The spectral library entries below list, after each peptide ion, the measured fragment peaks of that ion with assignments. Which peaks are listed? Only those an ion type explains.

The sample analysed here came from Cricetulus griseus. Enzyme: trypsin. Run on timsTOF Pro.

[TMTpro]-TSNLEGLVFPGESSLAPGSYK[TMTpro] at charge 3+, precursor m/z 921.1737
855.489 (999) y5
906.480 (372) b6
1118.637 (366) b8
120.082 (249) imm F
1019.567 (178) b7
926.525 (158) y6
1265.714 (137) b9
748.897 (123) y12(2+)
614.387 (118) y2
607.335 (101) b3
571.272 (48) internal PGESSL
451.318 (41) y1
991.576 (35) a7
419.246 (34) y5-18(2+)
915.155 (34) precursor-18(3+)
Est. probability: 99%